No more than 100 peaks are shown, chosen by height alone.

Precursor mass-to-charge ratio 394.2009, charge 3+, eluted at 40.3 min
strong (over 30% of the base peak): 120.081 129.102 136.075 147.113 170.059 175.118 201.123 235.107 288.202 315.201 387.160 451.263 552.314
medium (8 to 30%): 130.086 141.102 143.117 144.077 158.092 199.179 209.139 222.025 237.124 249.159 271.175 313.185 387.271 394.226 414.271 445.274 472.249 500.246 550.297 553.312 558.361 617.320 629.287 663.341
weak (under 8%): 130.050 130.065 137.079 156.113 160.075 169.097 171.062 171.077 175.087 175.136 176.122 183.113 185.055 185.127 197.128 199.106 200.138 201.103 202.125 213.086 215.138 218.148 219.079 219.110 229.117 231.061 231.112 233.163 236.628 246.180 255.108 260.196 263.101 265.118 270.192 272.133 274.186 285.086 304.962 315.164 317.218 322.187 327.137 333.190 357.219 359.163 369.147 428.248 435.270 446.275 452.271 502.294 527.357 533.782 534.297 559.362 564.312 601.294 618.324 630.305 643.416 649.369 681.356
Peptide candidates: {"DDRIETYIR": "99%"}
Modifications: none
Mass error: -6.4 ppm
Backbone bonds with an ion: 7 of 8
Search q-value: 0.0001
Protein match: Piwi-like protein 2 (Piwil2, Q8CDG1)
Location: 644-652
Protein's organism: Mus musculus
Observed mass: 1179.581 Da
Identified fragments: 175.118: y_1, 288.202: y_2, 451.263: y_3, 552.314: y_4, 681.356: y_5, 231.061: b_2, 387.160: b_3, 500.246: b_4, 629.287: b_5, 158.092: y_1-17, 270.192: y_2-18, 271.175: y_2-17, 534.297: y_4-18, 663.341: y_5-18, 369.147: b_3-18, 359.163: a_3, 472.249: a_4, 601.294: a_5, 136.075: imm. Y, 137.079: imm. Y+i, 176.122: y_1+i, 452.271: y_3+i

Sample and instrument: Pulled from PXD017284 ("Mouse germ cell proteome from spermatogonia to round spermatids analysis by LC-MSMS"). Sample organism: Mus musculus. Experimental condition: material: male germ cells; fraction: fraction 1. Digestion protease: trypsin. The instrument was Q Exactive HF, and the fragmentation method was HCD.